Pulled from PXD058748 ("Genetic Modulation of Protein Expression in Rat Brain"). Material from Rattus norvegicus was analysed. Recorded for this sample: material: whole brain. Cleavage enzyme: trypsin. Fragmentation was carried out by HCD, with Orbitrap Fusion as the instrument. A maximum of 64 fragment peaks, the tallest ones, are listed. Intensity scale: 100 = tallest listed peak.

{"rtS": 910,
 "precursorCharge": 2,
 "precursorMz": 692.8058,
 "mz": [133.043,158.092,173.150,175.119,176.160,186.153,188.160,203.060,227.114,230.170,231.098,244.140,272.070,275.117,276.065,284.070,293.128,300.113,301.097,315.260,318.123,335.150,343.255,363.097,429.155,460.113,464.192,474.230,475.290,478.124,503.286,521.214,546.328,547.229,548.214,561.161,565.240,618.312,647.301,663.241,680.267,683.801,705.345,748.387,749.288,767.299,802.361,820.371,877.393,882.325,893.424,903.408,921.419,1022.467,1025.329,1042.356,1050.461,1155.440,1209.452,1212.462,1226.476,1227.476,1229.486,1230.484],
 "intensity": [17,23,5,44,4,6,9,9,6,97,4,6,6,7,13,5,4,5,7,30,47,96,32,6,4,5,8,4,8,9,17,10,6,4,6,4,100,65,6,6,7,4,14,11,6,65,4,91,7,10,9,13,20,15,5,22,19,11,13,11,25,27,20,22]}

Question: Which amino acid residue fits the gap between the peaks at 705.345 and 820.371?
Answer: Measured gap 115.026 versus residue mass 115.027: a match to aspartate (D).

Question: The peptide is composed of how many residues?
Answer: 9 residues.

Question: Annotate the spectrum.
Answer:
ion	m/z
y1	175.119
y2	335.150
y3	464.192
y4	565.240
y5	680.267
y6	767.299
y7	882.325
y8	1042.356
b1	343.255
b2	503.286
b3	618.312
b4	705.345
b5	820.371
b6	921.419
b7	1050.461
y1-NH3	158.092
y2-NH3	318.123
y4-H2O	547.229
y4-NH3	548.214
y5-NH3	663.241
y6-H2O	749.288
y8-NH3	1025.329
b5-H2O	802.361
b6-H2O	903.408
a1	315.260
a2	475.290
a6	893.424
a7	1022.467
prec-H2O(2+)	683.801
TE internal	231.098
C(cam)D internal	276.065
C(cam)DS internal	363.097
C(cam)DSD internal	478.124
Imm-C(cam)	133.043
cleaved tag	230.170

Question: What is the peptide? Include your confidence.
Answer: (tmt)-LC(cam)DSDTEC(cam)R
Match probability: 99%

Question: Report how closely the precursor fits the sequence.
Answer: With a calculated m/z of 692.8054, the error comes to +0.6 ppm.